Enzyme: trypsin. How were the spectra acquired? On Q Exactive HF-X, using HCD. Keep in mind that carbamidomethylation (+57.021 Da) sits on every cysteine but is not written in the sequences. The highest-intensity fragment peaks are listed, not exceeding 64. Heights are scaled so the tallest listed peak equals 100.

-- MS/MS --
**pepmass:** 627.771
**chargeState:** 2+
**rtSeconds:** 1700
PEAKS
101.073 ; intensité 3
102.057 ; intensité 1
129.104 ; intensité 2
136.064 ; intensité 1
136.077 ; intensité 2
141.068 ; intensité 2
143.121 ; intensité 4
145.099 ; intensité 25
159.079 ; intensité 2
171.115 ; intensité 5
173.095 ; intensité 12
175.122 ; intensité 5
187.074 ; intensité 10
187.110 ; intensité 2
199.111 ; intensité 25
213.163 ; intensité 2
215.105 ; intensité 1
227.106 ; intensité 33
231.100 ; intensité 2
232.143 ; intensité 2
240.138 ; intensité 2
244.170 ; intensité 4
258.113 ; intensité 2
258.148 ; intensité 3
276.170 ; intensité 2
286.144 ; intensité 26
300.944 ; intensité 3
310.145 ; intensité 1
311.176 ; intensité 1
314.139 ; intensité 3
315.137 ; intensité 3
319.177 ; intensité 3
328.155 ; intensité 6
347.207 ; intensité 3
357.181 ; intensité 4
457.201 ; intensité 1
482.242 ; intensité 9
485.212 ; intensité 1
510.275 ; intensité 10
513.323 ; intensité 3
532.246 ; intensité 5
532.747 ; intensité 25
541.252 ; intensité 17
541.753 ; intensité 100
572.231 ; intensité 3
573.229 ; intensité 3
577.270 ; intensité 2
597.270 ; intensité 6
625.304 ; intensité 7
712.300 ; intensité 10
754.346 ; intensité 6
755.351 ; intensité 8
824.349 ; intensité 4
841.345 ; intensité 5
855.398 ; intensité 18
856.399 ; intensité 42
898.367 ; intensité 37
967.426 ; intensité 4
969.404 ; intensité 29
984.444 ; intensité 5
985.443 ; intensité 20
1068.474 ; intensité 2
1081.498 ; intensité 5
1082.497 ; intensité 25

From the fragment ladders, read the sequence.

The precursor, m/z 627.771 with charge state 2+, has neutral mass 1253.527 Da.

With water plus a proton (19.018) as the starting point, the y ladder from the C-terminus reads:
y1 175.122: +156.104 = R
y2 232.143: +57.021 = G
y3 319.177: +87.034 = S
y4 482.242: +163.065 = Y
y5 597.270: +115.028 = D
y6 712.300: +115.030 = D
y7 841.345: +129.045 = E
y8 898.367: +57.022 = G
y9 969.404: +71.037 = A
y10 1068.474: +99.070 = V
Intact peptide (MH+) less the final y ion: 186.06 = a gap that fits W, or A + D, or E + G (order open)

Starting from a proton (1.007), the b series reads from the N-terminus:
b? 187.074: +186.067 = a gap that fits W, or A + D, or E + G (order open)
b? 286.144: +99.070 = V
b? 357.181: +71.037 = A

Together the steps give [186.067 Da]VAGEDDYSGR, with each open stretch written as its mass.

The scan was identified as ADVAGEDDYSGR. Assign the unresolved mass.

186.067 = AD (calculated 186.064)
Its calculated mass is 1253.516 Da, and the precursor gives 1253.527.

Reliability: 0.90
Annotation: imm E (102.057), imm Y (136.077), a2 (159.079), y1 (175.122), b2 (187.074), y2 (232.143), int. AGE (258.113), a3 (258.148), b3 (286.144), y3 (319.177), b4 (357.181), y4 (482.242), y5 (597.270), y6 (712.300), y7 (841.345), y8 (898.367), y9 (969.404), y10 (1068.474)
Another precursor seems to contribute: TAPETEDYATR, 2+, precursor 627.30. Ions: b2 (173.095), y2 (276.170), y3 (347.207), y4 (510.275), y5 (625.304), y6 (754.346), y7 (855.398), y8 (984.444), y9 (1081.498)